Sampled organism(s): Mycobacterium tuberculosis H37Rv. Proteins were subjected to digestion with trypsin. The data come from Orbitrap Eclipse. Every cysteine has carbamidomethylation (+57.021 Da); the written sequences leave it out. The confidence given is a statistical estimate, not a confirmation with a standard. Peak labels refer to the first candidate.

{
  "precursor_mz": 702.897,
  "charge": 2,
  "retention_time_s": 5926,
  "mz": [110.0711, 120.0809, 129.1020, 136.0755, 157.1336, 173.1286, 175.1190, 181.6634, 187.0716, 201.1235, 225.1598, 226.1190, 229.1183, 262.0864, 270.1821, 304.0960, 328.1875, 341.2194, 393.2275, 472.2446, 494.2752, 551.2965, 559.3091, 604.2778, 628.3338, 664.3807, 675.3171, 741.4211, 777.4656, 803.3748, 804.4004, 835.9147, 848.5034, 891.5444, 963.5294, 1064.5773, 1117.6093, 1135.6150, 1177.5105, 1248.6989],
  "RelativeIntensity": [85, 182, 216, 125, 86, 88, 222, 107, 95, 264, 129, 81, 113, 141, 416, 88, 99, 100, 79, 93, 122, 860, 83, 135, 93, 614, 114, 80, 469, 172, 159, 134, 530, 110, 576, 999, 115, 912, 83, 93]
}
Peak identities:
- F immonium, 120.08
- a2, 129.10
- y1, 175.12
- internal DA, 187.07
- b3, 270.18
- b4, 341.22
- y3, 393.23
- y4, 494.28
- y5, 551.30
- y11-H2O++, 559.31
- b7, 628.33
- y6, 664.38
- b8, 741.42
- y7, 777.47
- y8, 848.50
- y9, 963.53
- y10, 1064.58
- y11-H2O, 1117.61
- y11, 1135.62
- y12, 1248.70
Sequences that fit:
1. GVIATDALIGTFAR: 99%
Modified residues: none; Elemental formula: C63H105N17O19; Monoisotopic mass: 1403.7773 Da; Explained intensity: 74%; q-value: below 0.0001; Residues whose order the peaks leave open: G1-V2, F12-A13